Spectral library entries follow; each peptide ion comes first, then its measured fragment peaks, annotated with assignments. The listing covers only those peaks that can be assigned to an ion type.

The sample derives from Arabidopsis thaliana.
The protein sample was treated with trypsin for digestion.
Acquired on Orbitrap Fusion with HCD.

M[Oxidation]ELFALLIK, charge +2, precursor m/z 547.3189
84.081 18 imm K-NH3
86.097 100 imm L/I
120.082 32 imm F
129.104 21 y1-H2O
130.087 20 y1-NH3
147.114 44 y1
213.090 28 b2-CH4SO
249.093 21 a2
260.201 33 y2
277.089 45 b2
326.176 25 b3-CH4SO
332.201 26 internal-LFA
390.175 26 b3
515.328 40 parent-CH4SO++
557.410 34 y5
657.373 21 b6-CH4SO
704.483 92 y6
817.571 32 y7
Conf.: 99%

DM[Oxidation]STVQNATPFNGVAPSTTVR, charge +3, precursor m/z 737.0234
120.081 4 imm F
129.102 2 internal-GV-CO
157.096 2 internal-GV
158.092 3 y1-NH3
172.071 3 internal-NG
175.119 7 y1
199.072 2 b2-CH4SO
217.134 18 internal-PF-CO
228.135 4 internal-VQ
243.109 3 internal-QN
245.128 14 internal-PF
263.070 23 b2
270.147 2 internal-ATP
271.141 6 internal-NGV
314.148 3 internal-QNA
319.141 2 internal-FNG
330.688 19 y6++
332.091 3 b3-H2O
350.101 5 b3
359.172 18 internal-PFN
366.209 4 y7++
375.237 3 y3
415.196 5 internal-QNAT
416.195 19 internal-PFNG
433.140 18 b4-H2O
451.150 3 b4
476.285 4 y4
515.265 6 internal-PFNGV
532.209 16 b5-H2O
550.220 4 b5
563.316 8 y5
586.297 2 internal-PFNGVA
614.822 8 y12-NH3++
623.334 13 y12++
643.343 4 y6-NH3
660.260 2 b6-H2O
660.369 100 y6
673.859 3 y13++
678.278 6 b6
731.406 99 y7
792.319 5 b7
830.476 11 y8
846.332 4 b8-NH3
863.357 9 b8
887.498 37 y9
946.399 7 b9-H2O
947.385 9 b9-NH3
964.411 8 b9
984.508 4 y10-NH3
1001.539 35 y10
1131.590 4 y11-NH3
1148.609 6 y11
1227.648 3 y12-H2O
1228.634 10 y12-NH3
1245.661 33 y12
Conf.: 99%

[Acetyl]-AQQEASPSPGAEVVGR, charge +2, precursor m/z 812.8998
101.071 5 imm Q
114.054 6 b1
175.118 3 y1
232.140 14 y2
240.097 11 internal-QE-H2O
242.113 20 b2
257.123 11 internal-QQ
258.108 16 internal-QE
329.145 8 internal-QEA
331.207 5 y3
368.155 4 internal-QQE-H2O
370.172 18 b3
386.165 7 internal-QQE
392.720 2 y8++
430.277 6 y4
457.201 2 internal-QQEA
471.215 3 a4
482.189 4 b4-NH3
499.214 33 b4
559.325 2 y5
570.251 9 b5
756.381 3 y15++
784.430 26 y8
871.459 5 y9
950.498 2 y10-H2O
968.514 100 y10
1055.545 43 y11
1108.569 5 y12-H2O
1126.583 40 y12
1255.624 13 y13
Conf.: 99%